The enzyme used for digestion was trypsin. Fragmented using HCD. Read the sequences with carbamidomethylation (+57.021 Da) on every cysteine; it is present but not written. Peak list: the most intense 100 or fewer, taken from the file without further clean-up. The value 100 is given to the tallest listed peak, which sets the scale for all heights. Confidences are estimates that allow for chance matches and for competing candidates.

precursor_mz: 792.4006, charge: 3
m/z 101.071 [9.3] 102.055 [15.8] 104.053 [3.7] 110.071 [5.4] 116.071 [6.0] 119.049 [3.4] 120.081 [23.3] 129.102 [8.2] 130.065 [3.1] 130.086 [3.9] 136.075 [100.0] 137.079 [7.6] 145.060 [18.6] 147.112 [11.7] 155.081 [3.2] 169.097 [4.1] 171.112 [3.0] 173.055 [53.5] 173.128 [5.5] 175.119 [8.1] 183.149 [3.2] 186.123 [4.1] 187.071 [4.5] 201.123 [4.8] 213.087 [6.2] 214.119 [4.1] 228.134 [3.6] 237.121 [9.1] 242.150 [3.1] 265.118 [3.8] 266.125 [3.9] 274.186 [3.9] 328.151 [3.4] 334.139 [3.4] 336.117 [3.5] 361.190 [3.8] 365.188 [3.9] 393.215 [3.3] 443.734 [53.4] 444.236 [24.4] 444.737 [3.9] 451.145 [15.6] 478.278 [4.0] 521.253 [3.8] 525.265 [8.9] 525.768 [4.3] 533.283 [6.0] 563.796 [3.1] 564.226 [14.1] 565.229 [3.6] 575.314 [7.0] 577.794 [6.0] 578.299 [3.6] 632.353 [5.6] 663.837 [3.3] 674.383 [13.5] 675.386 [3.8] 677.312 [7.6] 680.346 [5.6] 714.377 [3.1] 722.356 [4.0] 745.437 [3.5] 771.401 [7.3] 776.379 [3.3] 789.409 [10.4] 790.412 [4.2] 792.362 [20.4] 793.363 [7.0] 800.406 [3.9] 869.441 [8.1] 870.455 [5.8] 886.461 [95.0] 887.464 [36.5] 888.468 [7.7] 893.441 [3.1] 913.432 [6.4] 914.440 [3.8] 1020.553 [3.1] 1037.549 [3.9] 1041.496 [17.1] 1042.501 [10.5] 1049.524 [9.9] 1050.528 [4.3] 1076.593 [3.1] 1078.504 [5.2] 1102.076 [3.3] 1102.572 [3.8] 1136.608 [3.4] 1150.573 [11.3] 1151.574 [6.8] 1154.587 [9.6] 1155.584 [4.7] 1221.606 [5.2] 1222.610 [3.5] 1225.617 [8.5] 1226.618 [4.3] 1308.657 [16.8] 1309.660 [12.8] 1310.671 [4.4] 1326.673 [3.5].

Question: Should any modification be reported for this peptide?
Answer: The answer is yes: carbamylation on the N-terminus.

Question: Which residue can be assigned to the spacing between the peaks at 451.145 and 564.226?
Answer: Between the peaks lies a gap of 113.081, matching leucine or isoleucine (L/I), for which the residue mass is 113.084.

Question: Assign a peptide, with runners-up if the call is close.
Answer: [+43.0058]-EYDLIVHQLATYPDVNNSIK
ID confidence: 0.99

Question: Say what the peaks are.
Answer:
147.112	y1
575.314	y5
674.383	y6
789.409	y7
886.461	y8
443.734	y8^2
1049.524	y9
525.265	y9^2
1150.573	y10
1221.606	y11
800.406	y14^2
1102.076	y19^2
173.055	b1
336.117	b2
451.145	b3
564.226	b4
677.312	b5
776.379	b6
913.432	b7
1041.496	b8
521.253	b8^2
1154.587	b9
577.794	b9^2
1225.617	b10
1326.673	b11
663.837	b11^2
129.102	y1-H2O
130.086	y1-NH3
771.401	y7-H2O
869.441	y8-NH3
1308.657	b11-H2O
145.060	a1
173.128	internal SI-CO
186.123	internal VN-CO
201.123	internal SI
213.087	internal PD
214.119	internal VN
237.121	internal TY-CO
242.150	internal QL
265.118	internal TY
266.125	internal HQ
478.278	internal IVHQ
101.071	Q immonium
102.055	E immonium
110.071	H immonium
136.075	Y immonium
137.079	Y immonium+i
444.236	y8^2+i
444.737	y8^2+2i
525.768	y9^2+i
565.229	b4+i
578.299	b9^2+i
675.386	y6+i
790.412	y7+i
887.464	y8+i
888.468	y8+2i
914.440	b7+i
1042.501	b8+i
1050.528	y9+i
1102.572	y19^2+i
1151.574	y10+i
1155.584	b9+i
1222.610	y11+i
1226.618	b10+i
1309.660	b11-H2O+i
1310.671	b11-H2O+2i